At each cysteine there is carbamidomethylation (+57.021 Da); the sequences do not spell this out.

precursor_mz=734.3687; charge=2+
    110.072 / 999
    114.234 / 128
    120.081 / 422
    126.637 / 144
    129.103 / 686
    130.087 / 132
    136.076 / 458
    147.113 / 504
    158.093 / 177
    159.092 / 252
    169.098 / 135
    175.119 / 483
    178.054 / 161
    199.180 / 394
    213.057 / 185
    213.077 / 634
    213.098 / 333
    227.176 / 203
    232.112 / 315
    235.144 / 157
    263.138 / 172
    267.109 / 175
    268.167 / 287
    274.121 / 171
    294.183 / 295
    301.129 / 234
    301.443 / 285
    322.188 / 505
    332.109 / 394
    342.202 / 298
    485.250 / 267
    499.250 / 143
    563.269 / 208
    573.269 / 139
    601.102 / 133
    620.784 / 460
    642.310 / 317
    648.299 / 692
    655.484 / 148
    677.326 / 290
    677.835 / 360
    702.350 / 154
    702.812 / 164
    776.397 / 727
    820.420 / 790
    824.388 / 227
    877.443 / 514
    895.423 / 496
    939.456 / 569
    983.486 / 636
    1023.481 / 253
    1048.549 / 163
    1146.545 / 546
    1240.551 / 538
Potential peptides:
#1 LAHYYPINSDFK - 98%
Formula: C70H98N16O19 | Calculated mass: 1466.7194 Da | Matched intensity: 37% | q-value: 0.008 | Protein match: Solute carrier family 4 member 4a isoform X1 (slc4a4a, A0AC58JKC2) | Protein positions: 678-689
Peak labels: 110.072 Imm-H; 120.081 Imm-F; 129.103 y1-18; 130.087 y1-17; 136.076 Imm-Y; 147.113 y1; 294.183 y2; 322.188 b3; 485.250 b4; 642.310 y10^2; 677.835 y11^2; 820.420 y7; 983.486 y8; 1146.545 y9
Probable co-eluting peptide: ILDWYKENTER, 2+, precursor 733.87. Ions: 175.119 y1; 227.176 b2; 342.202 b3; 648.299 y5; 776.397 y6; 939.456 y7

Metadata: The sample material stems from Danio rerio. Experimental condition: material: gastrointestinal tract. The sample was digested using trypsin. These are HCD spectra acquired on Q Exactive HF.